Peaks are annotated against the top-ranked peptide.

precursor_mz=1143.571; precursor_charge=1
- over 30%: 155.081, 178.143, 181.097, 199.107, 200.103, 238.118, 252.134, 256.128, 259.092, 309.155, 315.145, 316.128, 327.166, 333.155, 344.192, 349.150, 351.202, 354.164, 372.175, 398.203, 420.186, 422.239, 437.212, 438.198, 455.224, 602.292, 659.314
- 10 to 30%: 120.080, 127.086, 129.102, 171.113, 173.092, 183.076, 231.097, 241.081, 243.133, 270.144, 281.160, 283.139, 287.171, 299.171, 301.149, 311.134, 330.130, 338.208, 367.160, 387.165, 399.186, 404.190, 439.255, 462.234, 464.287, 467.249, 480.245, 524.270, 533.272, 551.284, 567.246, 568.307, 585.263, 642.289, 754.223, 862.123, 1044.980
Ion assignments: 231.097 a2, 238.118 GPT-H2O internal, 252.134 PTA-H2O internal, 256.128 GPT internal, 259.092 b2, 270.144 PTA internal, 283.139 TAQ-H2O internal, 301.149 TAQ internal, 315.145 y2-H2O, 327.166 GPTA internal, 333.155 y2, 372.175 b3, 398.203 PTAQ internal, 404.190 y3, 524.270 b5-H2O, 585.263 y5-NH3, 602.292 y5, 642.289 y6-NH3, 659.314 y6
Shortlist:
  EELLGPTAQW 99%
Mods: none; Elemental formula: C52H78N12O17; Theoretical neutral mass: 1142.5608 Da; Intensity explained: 43%; Protein match: Lymphocyte-specific protein 1 (LSP1, P33241); Protein positions: 14-23; Organism: Homo sapiens; Measured neutral mass: 1142.564 Da; Order not shown by the fragments: P6-T7, Q9-W10

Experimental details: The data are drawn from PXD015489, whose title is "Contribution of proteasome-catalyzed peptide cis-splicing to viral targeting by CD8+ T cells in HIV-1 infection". The analysed material came from Homo sapiens. Recorded for this sample: strain: C8166; material: T cell line cells; treatment: uninfected; extract: HLA class I-bound peptides (W6/32 immunoprecipitation). Which protease was used? None; the peptides were measured undigested. Instrument for these spectra: Orbitrap Fusion Lumos.